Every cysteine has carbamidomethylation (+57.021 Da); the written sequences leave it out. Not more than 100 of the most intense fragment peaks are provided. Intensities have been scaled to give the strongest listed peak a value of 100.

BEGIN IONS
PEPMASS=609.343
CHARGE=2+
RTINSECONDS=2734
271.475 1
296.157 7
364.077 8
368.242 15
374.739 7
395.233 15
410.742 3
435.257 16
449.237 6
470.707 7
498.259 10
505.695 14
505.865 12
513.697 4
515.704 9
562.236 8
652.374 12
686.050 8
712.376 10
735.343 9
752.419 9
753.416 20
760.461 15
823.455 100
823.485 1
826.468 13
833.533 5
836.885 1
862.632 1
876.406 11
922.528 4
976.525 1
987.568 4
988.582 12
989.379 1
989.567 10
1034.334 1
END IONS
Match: [Gln->pyro-Glu]-QIAVATYLIDK, good
Mods: cyclisation to pyroglutamate on the N-terminus
Molecular formula: C57H92N12O17
Bonds covered: 3 of 10
Precursor neutral mass: 1216.671 Da
Residues whose order the peaks leave open: Q1-A3, T6-K11
Assignments:
| m/z | ion |
|---|---|
| 752.419 | y6 |
| 823.455 | y7 |
| 922.528 | y8 |
| 296.157 | b3 |
| 395.233 | b4 |
| 976.525 | y9-NH3 |
| 449.237 | b5-NH3 |
| 712.376 | b7-H2O |

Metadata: The sample was prepared from Nicotiana benthamiana. Experimental condition: material: leaf; treatment: TurboID-EYFP-p14 (bait); extract: streptavidin enrichment of biotinylated proteins; dose: 200 µM biotin; time: 40 h post-infiltration plus 6 h biotin; method: timsTOF Pro 2, DDA. Proteins were proteolysed with trypsin.